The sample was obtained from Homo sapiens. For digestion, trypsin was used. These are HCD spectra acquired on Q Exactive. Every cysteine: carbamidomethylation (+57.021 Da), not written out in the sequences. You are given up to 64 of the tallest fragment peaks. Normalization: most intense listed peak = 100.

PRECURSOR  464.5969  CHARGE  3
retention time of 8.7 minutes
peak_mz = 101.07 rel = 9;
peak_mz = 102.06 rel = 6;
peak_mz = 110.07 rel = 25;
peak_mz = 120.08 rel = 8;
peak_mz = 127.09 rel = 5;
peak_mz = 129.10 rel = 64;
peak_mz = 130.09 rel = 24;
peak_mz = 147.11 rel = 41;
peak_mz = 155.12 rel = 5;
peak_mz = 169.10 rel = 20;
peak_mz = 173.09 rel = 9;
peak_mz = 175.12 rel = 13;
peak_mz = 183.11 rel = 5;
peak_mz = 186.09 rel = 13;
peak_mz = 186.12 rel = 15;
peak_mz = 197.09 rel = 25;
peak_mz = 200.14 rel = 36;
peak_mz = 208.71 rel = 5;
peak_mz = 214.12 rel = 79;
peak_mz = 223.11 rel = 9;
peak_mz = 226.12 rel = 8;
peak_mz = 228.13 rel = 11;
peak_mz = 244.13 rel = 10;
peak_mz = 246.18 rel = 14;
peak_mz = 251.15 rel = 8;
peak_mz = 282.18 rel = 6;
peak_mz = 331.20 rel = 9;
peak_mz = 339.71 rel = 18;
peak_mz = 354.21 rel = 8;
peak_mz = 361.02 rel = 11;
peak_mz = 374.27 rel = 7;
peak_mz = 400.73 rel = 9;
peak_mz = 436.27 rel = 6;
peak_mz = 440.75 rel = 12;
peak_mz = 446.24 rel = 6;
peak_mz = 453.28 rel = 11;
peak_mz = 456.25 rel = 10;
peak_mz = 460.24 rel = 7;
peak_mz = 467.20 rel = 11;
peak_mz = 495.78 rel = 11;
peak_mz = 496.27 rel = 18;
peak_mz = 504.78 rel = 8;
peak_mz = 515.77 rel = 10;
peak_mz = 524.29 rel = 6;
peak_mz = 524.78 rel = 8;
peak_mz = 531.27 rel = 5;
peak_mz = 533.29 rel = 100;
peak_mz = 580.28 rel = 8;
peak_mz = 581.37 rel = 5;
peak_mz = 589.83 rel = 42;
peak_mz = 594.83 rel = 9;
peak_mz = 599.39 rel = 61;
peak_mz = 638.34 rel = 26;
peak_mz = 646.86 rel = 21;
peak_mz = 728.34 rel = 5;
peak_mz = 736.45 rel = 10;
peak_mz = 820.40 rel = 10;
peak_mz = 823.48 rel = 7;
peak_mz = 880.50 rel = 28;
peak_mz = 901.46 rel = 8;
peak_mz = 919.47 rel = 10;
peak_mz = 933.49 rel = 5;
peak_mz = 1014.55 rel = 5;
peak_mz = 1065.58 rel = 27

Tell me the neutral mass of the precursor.
1390.769 Da, i.e. (m/z − 1.00728) × 3.

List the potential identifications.
VNIGQGSHPQKVK
ID confidence: confident
Other contenders: none close

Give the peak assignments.
y10^2+ 533.29
b2 214.12
y1-H2O 129.10
y5 599.39
y11^2+ 589.83
y1 147.11
internal NI-CO 200.14
y8 880.50
y10 1065.58
y12-NH3^2+ 638.34
H immonium 110.07
b2-NH3 197.09
y1-NH3 130.09
y12^2+ 646.86
y9-NH3^2+ 496.27
a2 186.12
y2 246.18
internal GQ 186.09
y8^2+ 440.75
internal PQKV 453.28
internal NI 228.13
y9-H2O^2+ 495.78
y6 736.45
Q immonium 101.07
y10-NH3^2+ 524.78
internal PQK 354.21
internal PQ 226.12
y9^2+ 504.78
y3 374.27
y7 823.48
y10-H2O^2+ 524.29

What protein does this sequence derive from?
Filamin-B (FLNB, O75369), residues 734 to 746.

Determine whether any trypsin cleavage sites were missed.
Uncut after K11; total 1.

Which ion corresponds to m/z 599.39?
The ion observed at m/z 599.39 is y5. It represents the last 5 residues (PQKVK), charge 1+.